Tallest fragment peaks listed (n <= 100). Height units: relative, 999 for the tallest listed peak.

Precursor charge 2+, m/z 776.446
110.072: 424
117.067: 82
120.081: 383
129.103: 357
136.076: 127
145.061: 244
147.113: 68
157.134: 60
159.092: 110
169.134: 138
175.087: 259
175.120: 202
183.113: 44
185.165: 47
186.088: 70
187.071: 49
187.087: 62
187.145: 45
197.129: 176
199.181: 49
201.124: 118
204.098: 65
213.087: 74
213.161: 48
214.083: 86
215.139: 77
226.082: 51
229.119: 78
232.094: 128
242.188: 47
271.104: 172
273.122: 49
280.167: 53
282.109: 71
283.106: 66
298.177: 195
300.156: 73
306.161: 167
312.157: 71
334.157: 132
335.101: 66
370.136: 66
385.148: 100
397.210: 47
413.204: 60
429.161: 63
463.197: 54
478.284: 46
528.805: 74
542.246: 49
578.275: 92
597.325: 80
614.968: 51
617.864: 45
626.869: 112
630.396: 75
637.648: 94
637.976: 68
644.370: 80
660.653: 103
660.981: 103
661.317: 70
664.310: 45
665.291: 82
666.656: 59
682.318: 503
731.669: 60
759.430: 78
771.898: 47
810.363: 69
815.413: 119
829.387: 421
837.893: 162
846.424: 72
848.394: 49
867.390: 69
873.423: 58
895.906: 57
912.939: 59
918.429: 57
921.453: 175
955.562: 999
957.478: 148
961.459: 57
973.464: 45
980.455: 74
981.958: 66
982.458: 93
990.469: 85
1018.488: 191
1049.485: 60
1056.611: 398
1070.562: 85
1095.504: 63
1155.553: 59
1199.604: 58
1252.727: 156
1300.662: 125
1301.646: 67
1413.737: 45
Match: LADPVTPVETILQR
Est. probability: 99%
Could also be: n/a
Modified residues: none
Cleavages seen: 7 of 13
Protein match: Guanine nucleotide-binding protein-like 3-like protein (GNL3L, Q9NVN8)
Protein positions: 328-341
Taxon: Homo sapiens
Measured neutral mass: 1550.877 Da
Residues the ladder does not order: L1-D3, P7-V8, T10-Q13
Peaks accounted for: 157.13 (a2), 175.12 (y1), 280.17 (PVT-H2O internal), 298.18 (PVT internal), 300.16 (b3), 312.16 (DPV internal), 397.21 (b4), 413.20 (DPVT internal), 478.28 (y8++), 528.81 (y9++), 597.33 (b6), 617.86 (y11-H2O++), 626.87 (y11++), 630.40 (y5), 759.43 (y6), 955.56 (y8), 1056.61 (y9), 1252.73 (y11)

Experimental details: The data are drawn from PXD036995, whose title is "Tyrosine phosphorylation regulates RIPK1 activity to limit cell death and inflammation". Organism(s): Homo sapiens. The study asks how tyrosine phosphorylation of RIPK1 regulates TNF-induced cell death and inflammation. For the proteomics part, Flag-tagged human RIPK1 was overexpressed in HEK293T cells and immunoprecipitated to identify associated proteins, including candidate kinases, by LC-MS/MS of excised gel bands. Sample details: strain: HEK293T; material: cells; genotype: overexpression of Flag-tagged human RIPK1; treatment: anti-Flag pull-down of Flag-RIPK1; extract: anti-Flag immunoprecipitate, in-gel tryptic digest. Protease: trypsin. The instrument was Orbitrap Fusion, and the fragmentation method was HCD.